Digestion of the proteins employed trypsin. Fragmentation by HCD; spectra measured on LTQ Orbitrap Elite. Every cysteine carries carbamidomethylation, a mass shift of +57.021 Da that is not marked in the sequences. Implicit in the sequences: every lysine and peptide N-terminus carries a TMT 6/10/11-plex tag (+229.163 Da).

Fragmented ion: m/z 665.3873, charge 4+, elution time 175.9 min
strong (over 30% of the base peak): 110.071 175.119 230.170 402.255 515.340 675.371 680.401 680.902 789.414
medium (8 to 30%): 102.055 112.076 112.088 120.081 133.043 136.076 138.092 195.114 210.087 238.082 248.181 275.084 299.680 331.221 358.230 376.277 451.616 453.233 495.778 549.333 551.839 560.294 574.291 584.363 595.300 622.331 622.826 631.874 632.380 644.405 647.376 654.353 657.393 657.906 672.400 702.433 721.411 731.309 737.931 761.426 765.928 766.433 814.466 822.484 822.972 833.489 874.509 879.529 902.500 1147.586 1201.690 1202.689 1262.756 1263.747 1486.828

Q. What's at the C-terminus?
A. The residue is arginine (R).

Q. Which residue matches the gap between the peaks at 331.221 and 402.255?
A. Here the gap is 71.034, a match for alanine (A) with its residue mass of 71.037.

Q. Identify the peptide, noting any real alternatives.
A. TAICNLILGNPPSKVYGNIR
Confidence: 0.98
Other candidates: none found

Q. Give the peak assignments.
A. imm(R-NH3) 112.09, imm(C(cam)) 133.04, imm(Y) 136.08, y1 175.12, whole tag 230.17, b1 331.22, b2 402.26, b3 515.34, y5 622.33, y9++ 631.87, y9++ M+1 632.38, a4 647.38, b4 675.37, y10++ 680.40, y10++ M+1 680.90, y12++ 765.93, y12++ M+1 766.43, b5 789.41, y13++ 822.48, a6 874.51, b6 902.50, y9 1262.76

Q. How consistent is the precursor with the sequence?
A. That is an error of +4.1 ppm, since the calculated m/z is 665.3846.

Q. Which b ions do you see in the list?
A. b1, b2, b3, b4, b5 and b6.

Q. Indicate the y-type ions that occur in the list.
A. y1, y5, y9, y10, y12 and y13.

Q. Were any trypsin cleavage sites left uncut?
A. The peptide has 1, after K14.